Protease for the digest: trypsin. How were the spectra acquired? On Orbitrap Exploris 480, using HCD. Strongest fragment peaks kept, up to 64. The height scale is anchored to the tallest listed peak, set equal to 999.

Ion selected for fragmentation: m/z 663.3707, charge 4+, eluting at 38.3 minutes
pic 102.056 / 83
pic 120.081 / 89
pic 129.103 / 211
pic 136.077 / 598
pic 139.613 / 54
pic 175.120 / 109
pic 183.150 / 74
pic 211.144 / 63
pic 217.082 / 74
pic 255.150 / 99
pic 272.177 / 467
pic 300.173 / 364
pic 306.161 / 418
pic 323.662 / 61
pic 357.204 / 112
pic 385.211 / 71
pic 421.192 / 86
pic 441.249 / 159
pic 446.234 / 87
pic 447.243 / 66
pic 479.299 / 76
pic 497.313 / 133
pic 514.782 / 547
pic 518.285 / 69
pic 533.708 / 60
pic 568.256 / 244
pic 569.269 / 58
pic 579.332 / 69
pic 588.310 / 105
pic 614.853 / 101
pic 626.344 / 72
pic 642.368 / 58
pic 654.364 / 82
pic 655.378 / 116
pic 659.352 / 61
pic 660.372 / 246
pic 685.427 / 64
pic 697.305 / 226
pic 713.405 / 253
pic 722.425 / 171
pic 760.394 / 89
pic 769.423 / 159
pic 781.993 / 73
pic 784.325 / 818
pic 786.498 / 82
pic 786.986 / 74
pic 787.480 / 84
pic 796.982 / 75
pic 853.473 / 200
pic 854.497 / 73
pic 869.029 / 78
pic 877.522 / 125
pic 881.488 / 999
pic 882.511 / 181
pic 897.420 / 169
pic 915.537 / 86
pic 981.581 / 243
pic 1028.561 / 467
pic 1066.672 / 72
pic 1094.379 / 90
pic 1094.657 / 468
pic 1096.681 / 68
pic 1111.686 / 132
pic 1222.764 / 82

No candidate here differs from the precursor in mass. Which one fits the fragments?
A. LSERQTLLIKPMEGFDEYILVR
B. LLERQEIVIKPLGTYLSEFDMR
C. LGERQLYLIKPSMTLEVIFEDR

B fits best. Count of matched b and y ions: 1 for A, 15 for B and 1 for C.

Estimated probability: 90%
Peak assignments:
mz,ion
175.120,y1
306.161,y2
421.192,y3
568.256,y4
697.305,y5
784.325,y6
897.420,y7
769.423,b6
385.211,b6²⁺
882.511,b7
981.581,b8
1094.657,b9
1222.764,b10
497.313,b13³⁺
877.522,b15²⁺
786.986,b14-H2O²⁺
787.480,b14-NH3²⁺
1066.672,a9
102.056,imm. E
120.081,imm. F
136.077,imm. Y